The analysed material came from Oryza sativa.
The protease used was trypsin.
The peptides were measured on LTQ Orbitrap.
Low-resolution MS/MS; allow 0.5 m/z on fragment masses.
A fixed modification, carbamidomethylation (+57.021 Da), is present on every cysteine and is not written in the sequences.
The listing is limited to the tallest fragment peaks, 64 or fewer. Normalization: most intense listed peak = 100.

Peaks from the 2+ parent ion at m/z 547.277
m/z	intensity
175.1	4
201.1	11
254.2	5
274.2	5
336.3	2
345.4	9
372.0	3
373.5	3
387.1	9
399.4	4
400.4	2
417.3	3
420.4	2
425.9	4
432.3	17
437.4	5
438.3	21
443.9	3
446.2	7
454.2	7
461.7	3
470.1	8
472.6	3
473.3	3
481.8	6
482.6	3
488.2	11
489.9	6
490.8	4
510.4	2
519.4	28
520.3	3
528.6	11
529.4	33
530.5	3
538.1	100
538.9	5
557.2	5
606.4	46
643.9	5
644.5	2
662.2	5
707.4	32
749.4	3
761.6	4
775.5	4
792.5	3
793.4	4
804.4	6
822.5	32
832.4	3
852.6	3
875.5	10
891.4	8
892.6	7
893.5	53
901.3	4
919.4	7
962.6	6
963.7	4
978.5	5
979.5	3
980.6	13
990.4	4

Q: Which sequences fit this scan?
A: LSADTSSSAVR
Probability: 99%

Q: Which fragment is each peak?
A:
175.1,y1
201.1,b2
254.2,b3-18
274.2,y2
345.4,y3 or y7-18^2+
387.1,b4
432.3,y4
438.3,y9-18^2+
470.1,b5-18
488.2,b5
519.4,y5
520.3,y5 M+1
538.1,precursor-18^2+
606.4,y6
644.5,b7-18
707.4,y7
749.4,b8
804.4,y8-18
822.5,y8
875.5,y9-18
893.5,y9
919.4,b10
962.6,y10-18
963.7,y10-18 M+1
980.6,y10

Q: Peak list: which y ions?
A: y1, y2, y4, y5, y6, y7, y8, y9 and y10.